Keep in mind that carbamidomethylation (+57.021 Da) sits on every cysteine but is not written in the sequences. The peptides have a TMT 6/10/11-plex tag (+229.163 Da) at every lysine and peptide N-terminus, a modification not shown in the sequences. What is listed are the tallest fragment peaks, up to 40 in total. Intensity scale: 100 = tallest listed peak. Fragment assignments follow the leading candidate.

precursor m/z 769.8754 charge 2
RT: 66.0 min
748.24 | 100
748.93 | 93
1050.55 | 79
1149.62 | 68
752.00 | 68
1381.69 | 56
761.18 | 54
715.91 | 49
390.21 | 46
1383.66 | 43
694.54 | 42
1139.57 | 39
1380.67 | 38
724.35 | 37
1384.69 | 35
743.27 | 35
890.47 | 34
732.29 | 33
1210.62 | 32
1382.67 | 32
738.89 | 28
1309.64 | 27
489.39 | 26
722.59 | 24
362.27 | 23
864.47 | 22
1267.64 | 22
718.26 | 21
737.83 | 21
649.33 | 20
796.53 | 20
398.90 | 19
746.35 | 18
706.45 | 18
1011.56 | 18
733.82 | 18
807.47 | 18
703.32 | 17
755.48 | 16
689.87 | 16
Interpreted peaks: 732.29 y7 | 890.47 y9 +GT | 1050.55 y10 +C | 1149.62 y11 +V | 390.21 b1 +C | 489.39 b2 +V | 649.33 b3 +C | 706.45 b4 +G | 807.47 b5 +T | 864.47 b6 +G | 1011.56 b7 +F | 1139.57 b8 +Q | 1210.62 b9 +A | 1267.64 b10 +G | 362.27 a1 | 761.18 precursor-H2O²⁺
Potential peptides:
#1 CVCGTGFQAGPR (confidence 99%)
Mods: only the fixed ones | Calculated mass: 1537.7333 Da | Error: +1.9 ppm | Share of listed intensity explained: 39% | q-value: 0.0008 | Source protein: Latent-transforming growth factor beta-binding protein 4 (Ltbp4, Q8K4G1) | Residues: 655-666 | Measured neutral mass: 1537.736 Da

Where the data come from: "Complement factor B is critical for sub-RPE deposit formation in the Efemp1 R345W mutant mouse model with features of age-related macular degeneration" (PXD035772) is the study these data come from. Sample source (organism): Mus musculus. Whole eyes minus lens; reduction, alkylation, ethanol-chloroform precipitation, trypsin digestion, TMT11 labelling, pooled, high-pH reversed-phase fractionation into 12 fractions, SPS-MS3 on Orbitrap Fusion Lumos. Proteins were digested with trypsin. Spectra were acquired by CID fragmentation; the instrument was Orbitrap Fusion Lumos. Fragment masses are of low resolution, good to about 0.5 m/z.